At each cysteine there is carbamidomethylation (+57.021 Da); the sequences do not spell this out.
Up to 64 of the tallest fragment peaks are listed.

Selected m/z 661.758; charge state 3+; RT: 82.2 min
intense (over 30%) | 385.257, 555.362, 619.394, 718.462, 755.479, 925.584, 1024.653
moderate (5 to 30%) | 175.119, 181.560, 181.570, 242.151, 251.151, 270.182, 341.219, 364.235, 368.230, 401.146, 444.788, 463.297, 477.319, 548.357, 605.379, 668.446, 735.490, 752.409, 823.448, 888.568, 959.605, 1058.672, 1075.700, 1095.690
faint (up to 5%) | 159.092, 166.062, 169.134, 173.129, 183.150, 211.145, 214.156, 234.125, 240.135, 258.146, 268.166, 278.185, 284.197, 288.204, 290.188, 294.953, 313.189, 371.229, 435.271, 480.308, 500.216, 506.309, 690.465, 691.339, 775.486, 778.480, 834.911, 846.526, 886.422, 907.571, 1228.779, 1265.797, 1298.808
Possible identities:
1. IHLIAAVK[+42.0106]AVK[+42.0106]SIK[+42.0106]PIR 90%
PTMs: acetylation on K8, acetylation on K11 and acetylation on K14; Chemical formula: C93H163N25O22; Calculated mass: 1982.2405 Da; Explained intensity: 82%; Bonds covered: 15 of 16; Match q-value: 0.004
Peak identities: y1 175.12; int(PI-CO) 183.15; int(PI) 211.15; int(K[+42.0106]A-CO) 214.16; int(K[+42.0106]S-H2O) 240.14; int(K[+42.0106]A) 242.15; b2 251.15; int(K[+42.0106]S) 258.15; int(K[+42.0106]P) 268.17; int(VK[+42.0106]) 270.18; y4++ 278.19; int(IK[+42.0106]) 284.20; y2 288.20; int(AVK[+42.0106]) 341.22; b3 364.24; y3-NH3 368.23; int(K[+42.0106]SI) 371.23; y3 385.26; int(HLIA) 435.27; b8++ 444.79; y7++ 463.30; b4 477.32; b9++ 480.31; b5 548.36; y4 555.36; b6 619.39; y5 668.45; a7 690.47; b7 718.46; y6 755.48; b8 888.57; y7-H2O 907.57; y7 925.58; b9 959.61; y8 1024.65; b10 1058.67; y9 1095.69; b11 1228.78; y10 1265.80

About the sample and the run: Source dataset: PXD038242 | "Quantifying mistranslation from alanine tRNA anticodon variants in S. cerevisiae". This one is from Saccharomyces cerevisiae. Proteolysis: trypsin. The fragmentation method was HCD, and the measurements were made on Orbitrap Eclipse.